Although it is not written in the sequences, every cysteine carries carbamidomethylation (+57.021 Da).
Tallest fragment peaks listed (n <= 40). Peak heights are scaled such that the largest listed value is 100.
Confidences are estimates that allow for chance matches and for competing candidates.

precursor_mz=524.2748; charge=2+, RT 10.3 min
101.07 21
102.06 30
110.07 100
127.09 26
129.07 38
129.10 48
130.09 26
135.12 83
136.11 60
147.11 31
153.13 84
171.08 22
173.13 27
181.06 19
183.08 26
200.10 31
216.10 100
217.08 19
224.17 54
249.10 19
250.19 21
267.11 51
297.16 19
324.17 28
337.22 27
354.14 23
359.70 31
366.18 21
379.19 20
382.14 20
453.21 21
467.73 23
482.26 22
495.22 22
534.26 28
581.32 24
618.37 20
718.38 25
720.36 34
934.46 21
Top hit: ISEHVEEAK[+6.0201]
Probability: 99%
Modified residues: a heavy SILAC label on K9
Precursor error: +1.0 ppm
Intensity explained: 49%
Cleavages seen: 6 of 8
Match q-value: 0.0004
Protein match: Syntaxin-3 (Stx3, Q64704)
Position in protein: 49-57
Species: Mus musculus
Precursor neutral mass: 1046.535 Da
Order taken from the database: S2-E3
Fragment ions:
* 102.06 = imm E
* 110.07 = imm H
* 135.12 = y1-H2O
* 136.11 = y1-NH3
* 153.13 = y1
* 173.13 = a2
* 224.17 = y2
* 354.14 = internal SEH
* 359.70 = y6²⁺
* 366.18 = internal EHV
* 453.21 = internal SEHV
* 467.73 = y8²⁺
* 482.26 = y4
* 495.22 = internal EHVE
* 581.32 = y5
* 718.38 = y6
* 934.46 = y8

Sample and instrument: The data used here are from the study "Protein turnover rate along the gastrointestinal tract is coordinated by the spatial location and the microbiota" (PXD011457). Taxon: Mus musculus. Experimental condition: treatment: germ-free. Enzyme: trypsin. How were the ions fragmented? By HCD.